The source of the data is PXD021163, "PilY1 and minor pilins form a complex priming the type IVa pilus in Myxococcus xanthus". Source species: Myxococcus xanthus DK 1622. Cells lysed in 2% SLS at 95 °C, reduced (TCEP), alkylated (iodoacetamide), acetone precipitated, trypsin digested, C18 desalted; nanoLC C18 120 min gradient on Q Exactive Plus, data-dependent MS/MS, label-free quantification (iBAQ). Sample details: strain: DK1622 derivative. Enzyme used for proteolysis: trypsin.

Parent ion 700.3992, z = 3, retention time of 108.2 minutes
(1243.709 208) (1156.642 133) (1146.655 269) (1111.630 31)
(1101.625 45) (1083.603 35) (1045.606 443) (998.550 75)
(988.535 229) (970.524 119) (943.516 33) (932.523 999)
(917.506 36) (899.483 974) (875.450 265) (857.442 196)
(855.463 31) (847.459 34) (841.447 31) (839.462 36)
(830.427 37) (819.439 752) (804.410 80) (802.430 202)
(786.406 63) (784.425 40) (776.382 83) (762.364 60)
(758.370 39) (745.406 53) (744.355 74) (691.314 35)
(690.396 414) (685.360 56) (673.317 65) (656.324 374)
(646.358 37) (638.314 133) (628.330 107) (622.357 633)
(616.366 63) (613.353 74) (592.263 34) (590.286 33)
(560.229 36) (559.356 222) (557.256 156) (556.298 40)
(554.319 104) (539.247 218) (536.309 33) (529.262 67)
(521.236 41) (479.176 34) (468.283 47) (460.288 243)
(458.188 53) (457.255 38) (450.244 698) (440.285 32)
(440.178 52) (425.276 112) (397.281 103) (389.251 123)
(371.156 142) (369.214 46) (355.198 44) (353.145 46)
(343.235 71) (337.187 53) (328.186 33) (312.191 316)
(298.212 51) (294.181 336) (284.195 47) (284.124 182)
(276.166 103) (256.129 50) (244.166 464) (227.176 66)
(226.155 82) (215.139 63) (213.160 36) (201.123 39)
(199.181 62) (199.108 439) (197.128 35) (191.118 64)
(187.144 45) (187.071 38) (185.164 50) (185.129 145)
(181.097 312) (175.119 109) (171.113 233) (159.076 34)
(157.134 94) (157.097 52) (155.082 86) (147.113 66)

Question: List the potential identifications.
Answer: LALTFDDVLLVPGESSVVPK (prob. 90%)

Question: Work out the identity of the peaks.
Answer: 147.113 (y1), 157.134 (a2), 185.129 (b2), 226.155 (y2-H2O), 244.166 (y2), 284.124 (int(PGE)), 298.212 (b3), 328.186 (int(DVL)), 343.235 (y3), 371.156 (int(PGES)), 425.276 (y4-NH3), 450.244 (y9 2+), 458.188 (int(PGESS)), 479.176 (int(TFDD)), 557.256 (int(PGESSV)), 616.366 (y6), 745.406 (y7), 758.370 (b7-H2O), 776.382 (b7), 784.425 (y8-H2O), 802.430 (y8), 847.459 (a8), 857.442 (b8-H2O), 875.450 (b8), 899.483 (y9), 970.524 (b9-H2O), 988.535 (b9), 998.550 (y10), 1083.603 (b10-H2O), 1101.625 (b10), 1111.630 (y11)

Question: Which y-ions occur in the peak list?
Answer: y1, y2, y3, y6, y7, y8, y9, y10 and y11.